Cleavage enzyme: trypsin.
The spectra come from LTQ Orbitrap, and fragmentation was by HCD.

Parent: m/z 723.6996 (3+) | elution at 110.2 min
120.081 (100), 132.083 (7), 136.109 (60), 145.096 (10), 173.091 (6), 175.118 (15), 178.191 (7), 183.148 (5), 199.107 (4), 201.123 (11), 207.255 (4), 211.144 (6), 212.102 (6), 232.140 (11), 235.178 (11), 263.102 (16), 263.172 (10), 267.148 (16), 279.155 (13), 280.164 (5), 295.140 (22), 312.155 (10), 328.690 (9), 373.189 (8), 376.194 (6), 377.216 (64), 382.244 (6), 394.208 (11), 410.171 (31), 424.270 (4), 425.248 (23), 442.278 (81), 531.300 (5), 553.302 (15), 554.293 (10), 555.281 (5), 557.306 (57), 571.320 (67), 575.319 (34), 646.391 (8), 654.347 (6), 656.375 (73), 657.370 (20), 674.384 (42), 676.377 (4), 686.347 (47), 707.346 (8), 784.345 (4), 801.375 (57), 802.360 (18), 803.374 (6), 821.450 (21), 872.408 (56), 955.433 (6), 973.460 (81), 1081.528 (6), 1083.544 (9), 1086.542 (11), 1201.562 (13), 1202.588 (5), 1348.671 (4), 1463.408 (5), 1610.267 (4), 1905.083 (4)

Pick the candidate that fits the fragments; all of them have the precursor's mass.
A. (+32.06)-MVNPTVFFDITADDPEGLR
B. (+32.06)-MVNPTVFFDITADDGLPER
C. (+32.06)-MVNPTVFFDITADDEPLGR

Result: C, (+32.06)-MVNPTVFFDITADDEPLGR. Compare the matched b and y ions: 14 for A, 14 for B and 16 for C.

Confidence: 0.90
Identified fragments:
120.081: immonium F
136.109: a1
145.096: internal TA-CO
173.091: internal TA
175.118: y1
183.148: internal PL-CO
199.107: internal PT
201.123: internal TV
211.144: internal PL
212.102: internal NP
232.140: y2
235.178: a2
263.102: internal FD
263.172: b2
377.216: b3
410.171: internal FFD
424.270: y4-H2O
425.248: y4-NH3
442.278: y4
553.302: y5-H2O
554.293: y5-NH3
557.306: b5-H2O
571.320: y5
575.319: b5
646.391: a6
656.375: b6-H2O
674.384: b6
686.347: y6
784.345: y7-NH3
801.375: y7
821.450: b7
872.408: y8
955.433: y9-H2O
973.460: y9
1083.544: b9
1086.542: y10
1201.562: y11